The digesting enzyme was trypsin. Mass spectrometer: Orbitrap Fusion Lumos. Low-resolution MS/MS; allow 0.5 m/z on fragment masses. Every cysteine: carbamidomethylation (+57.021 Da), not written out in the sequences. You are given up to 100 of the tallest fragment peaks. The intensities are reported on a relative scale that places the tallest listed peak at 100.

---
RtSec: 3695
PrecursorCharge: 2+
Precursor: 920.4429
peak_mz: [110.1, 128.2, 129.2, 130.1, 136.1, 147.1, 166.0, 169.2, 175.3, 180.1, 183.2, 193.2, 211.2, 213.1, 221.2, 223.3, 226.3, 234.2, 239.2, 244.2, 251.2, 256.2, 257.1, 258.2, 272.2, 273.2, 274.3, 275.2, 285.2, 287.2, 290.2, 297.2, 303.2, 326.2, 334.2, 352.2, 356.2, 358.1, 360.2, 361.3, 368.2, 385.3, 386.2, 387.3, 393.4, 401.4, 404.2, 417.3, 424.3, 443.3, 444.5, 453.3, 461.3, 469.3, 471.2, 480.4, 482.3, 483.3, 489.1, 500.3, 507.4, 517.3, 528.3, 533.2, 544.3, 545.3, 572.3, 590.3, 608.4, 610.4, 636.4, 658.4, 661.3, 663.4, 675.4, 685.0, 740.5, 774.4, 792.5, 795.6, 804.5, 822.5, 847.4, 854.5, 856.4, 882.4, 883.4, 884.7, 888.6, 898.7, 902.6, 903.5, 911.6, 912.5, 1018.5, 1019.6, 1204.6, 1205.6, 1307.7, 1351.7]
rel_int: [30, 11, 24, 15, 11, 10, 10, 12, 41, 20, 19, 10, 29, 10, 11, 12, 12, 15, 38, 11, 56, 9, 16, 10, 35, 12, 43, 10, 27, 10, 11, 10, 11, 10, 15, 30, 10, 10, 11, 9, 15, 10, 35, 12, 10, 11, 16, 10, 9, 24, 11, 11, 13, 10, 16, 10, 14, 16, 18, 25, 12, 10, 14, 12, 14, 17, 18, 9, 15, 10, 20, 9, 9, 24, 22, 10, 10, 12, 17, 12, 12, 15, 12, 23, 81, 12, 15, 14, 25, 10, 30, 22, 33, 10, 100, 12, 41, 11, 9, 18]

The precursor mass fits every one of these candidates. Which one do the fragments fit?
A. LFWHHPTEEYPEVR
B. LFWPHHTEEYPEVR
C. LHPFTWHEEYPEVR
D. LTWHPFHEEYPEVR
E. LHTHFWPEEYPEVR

Answer: E
Counting the matched b and y ions gives 6 for A, 7 for B, 8 for C, 8 for D and 15 for E.

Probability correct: 0.99
Matched peaks: 175.3: y1, 274.3: y2, 500.3: y4, 663.4: y5, 792.5: y6, 1018.5: y8, 1204.6: y9, 1351.7: y10, 251.2: b2, 352.2: b3, 636.4: b5, 822.5: b6, 256.2: y2-H2O, 257.1: y2-NH3, 386.2: y3-NH3, 482.3: y4-H2O, 483.3: y4-NH3, 774.4: y6-H2O, 334.2: b3-H2O, 471.2: b4-H2O, 804.5: b6-H2O, 223.3: a2, 608.4: a5, 461.3: a4 or y7^2, 911.6: p-H2O^2, 110.1: imm(H), 136.1: imm(Y), 387.3: y3-NH3 13C, 1019.6: y8 13C, 1205.6: y9 13C